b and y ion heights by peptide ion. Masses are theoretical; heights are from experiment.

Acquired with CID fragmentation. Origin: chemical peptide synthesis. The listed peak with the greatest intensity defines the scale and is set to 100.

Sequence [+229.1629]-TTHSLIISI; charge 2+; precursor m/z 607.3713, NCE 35
```text
[219.134:1] <y2+>
[328.682:6] <b4++>
[332.218:3] <y3+>
[385.224:31] <b5++>
[441.766:100] <b6++>
[445.302:1] <y4+>
[498.308:66] <b7++>
[541.824:24] <b8++>
[569.324:3] <b3+>
[656.357:2] <b4+>
[769.441:8] <b5+>
[882.525:16] <b6+>
[883.525:7] <y8+>
[995.609:3] <b7+>
```

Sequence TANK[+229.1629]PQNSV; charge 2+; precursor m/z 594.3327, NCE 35
```text
[205.118:1] <y2+>
[319.161:3] <y3+>
[322.700:1] <b4++>
[435.256:5] <b6++>
[447.220:2] <y4+>
[451.269:6] <y6++>
[492.277:23] <b7++>
[508.290:24] <y7++>
[535.793:39] <b8++>
[543.809:5] <y8++>
[544.273:100] <y5+>
[644.393:97] <b4+>
[741.446:1] <b5+>
[869.504:8] <b6+>
[901.530:4] <y6+>
[1015.573:2] <y7+>
```

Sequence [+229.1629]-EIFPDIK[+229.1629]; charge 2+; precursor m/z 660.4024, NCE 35
```text
[359.213:53] <b1+>
[376.276:12] <y1+>
[472.297:36] <b2+>
[489.360:100] <y2+>
[604.387:9] <y3+>
[619.365:42] <b3+>
[701.440:46] <y4+>
[716.418:3] <b4+>
[831.445:92] <b5+>
[848.508:32] <y5+>
[944.529:6] <b6+>
[961.592:16] <y6+>
```

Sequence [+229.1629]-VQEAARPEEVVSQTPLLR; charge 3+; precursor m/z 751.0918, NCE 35
```text
[288.203:3] <y2+>
[329.239:22] <b1+>
[407.743:2] <y7++>
[442.761:80] <b6++>
[457.297:20] <b2+>
[491.288:7] <b7++>
[498.340:19] <y4+>
[555.809:44] <b8++>
[571.332:12] <y10++>
[586.340:56] <b3+>
[599.388:12] <y5+>
[620.330:81] <b9++>
[657.377:34] <b4+>
[669.864:37] <b10++>
[684.380:3] <y12++>
[719.399:81] <b11++>
[727.446:25] <y6+>
[728.414:37] <b5+>
[762.915:17] <b12++>
[797.949:7] <y14++>
[814.478:44] <y7+>
[826.944:47] <b13++>
[833.468:100] <y15++>
[877.468:76] <b14++>
[884.515:8] <b6+>
[897.989:20] <y16++>
[913.547:41] <y8+>
[962.018:73] <y17++>
[982.536:56] <b16++>
[1012.615:44] <y9+>
[1039.078:66] <b17++>
[1141.658:32] <y10+>
[1239.653:3] <b9+>
[1270.700:2] <y11+>
[1338.721:2] <b10+>
[1367.753:37] <y12+>
[1437.790:2] <b11+>
[1753.928:2] <b14+>
```

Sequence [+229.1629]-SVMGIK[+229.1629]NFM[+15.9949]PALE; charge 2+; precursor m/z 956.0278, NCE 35
```text
[317.202:5] <b1+>
[416.271:13] <b2+>
[429.234:31] <y4+>
[547.311:17] <b3+>
[576.270:6] <y5+>
[594.862:11] <b7++>
[597.823:1] <y8++>
[604.333:10] <b4+>
[654.365:16] <y9++>
[668.397:42] <b8++>
[717.417:21] <b5+>
[723.338:2] <y6+>
[741.914:100] <b9++>
[790.441:8] <b10++>
[797.930:3] <y12++>
[825.959:72] <b11++>
[837.381:14] <y7+>
[882.501:94] <b12++>
[1074.675:17] <b6+>
[1188.718:13] <b7+>
[1194.639:15] <y8+>
[1307.723:6] <y9+>
[1335.786:24] <b8+>
[1364.745:10] <y10+>
[1482.821:39] <b9+>
[1495.785:7] <y11+>
[1594.853:3] <y12+>
```

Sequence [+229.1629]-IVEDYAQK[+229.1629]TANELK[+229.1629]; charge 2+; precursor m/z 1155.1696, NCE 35
```text
[343.254:7] <b1+>
[376.276:19] <y1+>
[442.323:9] <b2+>
[489.360:16] <y2+>
[571.365:13] <b3+>
[618.402:8] <y3+>
[631.398:3] <y7++>
[686.392:58] <b4+>
[695.427:3] <y8++>
[703.408:3] <b8++>
[730.945:5] <y9++>
[732.445:15] <y4+>
[753.932:4] <b9++>
[789.451:3] <b10++>
[803.482:32] <y5+>
[812.477:100] <y10++>
[846.472:5] <b11++>
[849.456:12] <b5+>
[869.991:20] <y11++>
[904.530:31] <y6+>
[910.993:18] <b12++>
[920.493:19] <b6+>
[934.512:8] <y12++>
[967.535:20] <b13++>
[984.046:41] <y13++>
[1048.551:30] <b7+>
[1261.788:19] <y7+>
[1389.847:15] <y8+>
[1405.809:23] <b8+>
[1460.884:18] <y9+>
[1506.857:12] <b9+>
[1577.894:12] <b10+>
[1623.947:71] <y10+>
[1691.937:9] <b11+>
[1738.974:18] <y11+>
[1820.979:30] <b12+>
[1868.017:9] <y12+>
[1934.063:25] <b13+>
[1967.085:13] <y13+>
```